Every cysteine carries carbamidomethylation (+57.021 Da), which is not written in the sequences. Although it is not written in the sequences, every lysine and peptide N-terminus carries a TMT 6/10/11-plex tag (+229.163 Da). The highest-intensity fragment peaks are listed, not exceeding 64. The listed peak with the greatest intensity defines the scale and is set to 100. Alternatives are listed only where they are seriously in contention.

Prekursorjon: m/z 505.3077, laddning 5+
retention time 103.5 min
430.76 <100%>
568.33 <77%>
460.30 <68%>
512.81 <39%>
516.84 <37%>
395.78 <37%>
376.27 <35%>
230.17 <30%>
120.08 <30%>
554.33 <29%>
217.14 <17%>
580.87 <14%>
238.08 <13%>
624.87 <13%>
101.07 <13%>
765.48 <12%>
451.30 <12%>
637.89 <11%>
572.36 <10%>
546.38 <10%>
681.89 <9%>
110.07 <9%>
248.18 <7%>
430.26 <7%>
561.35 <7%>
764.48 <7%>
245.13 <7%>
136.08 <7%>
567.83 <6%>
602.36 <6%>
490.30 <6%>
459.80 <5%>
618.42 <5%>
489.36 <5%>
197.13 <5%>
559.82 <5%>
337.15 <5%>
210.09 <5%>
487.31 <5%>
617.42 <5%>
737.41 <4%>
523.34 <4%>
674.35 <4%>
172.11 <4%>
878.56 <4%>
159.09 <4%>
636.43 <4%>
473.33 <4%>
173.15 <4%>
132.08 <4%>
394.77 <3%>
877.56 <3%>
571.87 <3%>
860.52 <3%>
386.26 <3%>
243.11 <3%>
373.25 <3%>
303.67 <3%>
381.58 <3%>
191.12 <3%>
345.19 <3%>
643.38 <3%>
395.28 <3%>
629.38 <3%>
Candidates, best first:
  KGTDFQLNQLEGKK: very high
Modifications: only the fixed ones
Molecular formula: C102[13C]16H196N24[15N]4O31
Bonds covered: 9 of 13
Precursor neutral mass: 2521.502 Da
Stretches of unproven order: K1-T3, F5-Q6, G12-K13
Labelled peaks:
430.76 <100%> "b4^2"
568.33 <77%> "b6^2"
460.30 <68%> "y4^2"
512.81 <39%> "unassigned"
516.84 <37%> "y5^2"
395.78 <37%> "y3^2"
376.27 <35%> "y1"
230.17 <30%> "intact tag"
120.08 <30%> "imm(F)"
554.33 <29%> "unassigned"
217.14 <17%> "unassigned"
580.87 <14%> "y6^2"
238.08 <13%> "unassigned"
624.87 <13%> "b7^2"
101.07 <13%> "imm(Q)"
765.48 <12%> "unassigned"
451.30 <12%> "y4-H2O^2"
637.89 <11%> "y7^2"
572.36 <10%> "y6-NH3^2"
546.38 <10%> "unassigned"
681.89 <9%> "b8^2"
110.07 <9%> "unassigned"
248.18 <7%> "unassigned"
430.26 <7%> "unassigned"
561.35 <7%> "unassigned"
764.48 <7%> "unassigned"
245.13 <7%> "unassigned"
136.08 <7%> "unassigned"
567.83 <6%> "unassigned"
602.36 <6%> "unassigned"
490.30 <6%> "unassigned"
459.80 <5%> "unassigned"
618.42 <5%> "unassigned"
489.36 <5%> "unassigned"
197.13 <5%> "unassigned"
559.82 <5%> "b6-NH3^2"
337.15 <5%> "unassigned"
210.09 <5%> "unassigned"
487.31 <5%> "unassigned"
617.42 <5%> "unassigned"
737.41 <4%> "b9-NH3^2"
523.34 <4%> "unassigned"
674.35 <4%> "unassigned"
172.11 <4%> "unassigned"
878.56 <4%> "unassigned"
159.09 <4%> "unassigned"
636.43 <4%> "unassigned"
473.33 <4%> "unassigned"
173.15 <4%> "unassigned"
132.08 <4%> "unassigned"
394.77 <3%> "unassigned"
877.56 <3%> "unassigned"
571.87 <3%> "y6-H2O^2"
860.52 <3%> "b4"
386.26 <3%> "unassigned"
243.11 <3%> "NQ internal"
373.25 <3%> "b3^2"
303.67 <3%> "unassigned"
381.58 <3%> "unassigned"
191.12 <3%> "unassigned"
345.19 <3%> "unassigned"
643.38 <3%> "unassigned"
395.28 <3%> "unassigned"
629.38 <3%> "y7-NH3^2"

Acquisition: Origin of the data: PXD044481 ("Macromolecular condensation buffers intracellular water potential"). Taxonomy: Mus musculus. Conditions of this sample: material: primary lung fibroblasts; tmt channels: control, hypoosmotic, hyperosmotic, low temperature, high temperature (duplicates) mixed in one run. Digest: trypsin. Acquired on Q Exactive with HCD.